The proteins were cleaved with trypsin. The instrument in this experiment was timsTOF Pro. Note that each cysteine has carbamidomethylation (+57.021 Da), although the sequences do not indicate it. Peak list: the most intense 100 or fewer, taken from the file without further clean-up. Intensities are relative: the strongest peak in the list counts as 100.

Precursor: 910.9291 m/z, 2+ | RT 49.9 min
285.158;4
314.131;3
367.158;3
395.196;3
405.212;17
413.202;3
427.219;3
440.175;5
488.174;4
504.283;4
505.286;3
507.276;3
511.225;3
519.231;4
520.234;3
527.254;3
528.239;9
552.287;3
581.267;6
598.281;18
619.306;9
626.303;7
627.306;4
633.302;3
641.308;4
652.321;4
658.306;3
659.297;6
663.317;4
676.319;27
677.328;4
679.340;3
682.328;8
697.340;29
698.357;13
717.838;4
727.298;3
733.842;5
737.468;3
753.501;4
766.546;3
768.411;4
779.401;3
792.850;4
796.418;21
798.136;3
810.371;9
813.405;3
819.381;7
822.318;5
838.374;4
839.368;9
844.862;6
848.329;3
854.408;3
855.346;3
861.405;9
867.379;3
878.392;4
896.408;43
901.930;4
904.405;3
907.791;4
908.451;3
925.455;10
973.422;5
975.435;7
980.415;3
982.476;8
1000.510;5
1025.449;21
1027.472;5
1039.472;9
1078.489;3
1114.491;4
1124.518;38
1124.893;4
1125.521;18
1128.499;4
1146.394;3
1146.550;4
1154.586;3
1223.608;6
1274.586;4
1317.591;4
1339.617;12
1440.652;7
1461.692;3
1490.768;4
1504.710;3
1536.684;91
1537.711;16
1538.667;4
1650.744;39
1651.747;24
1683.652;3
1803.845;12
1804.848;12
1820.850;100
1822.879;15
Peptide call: no peptide assigned
Measured neutral mass: 1819.844 Da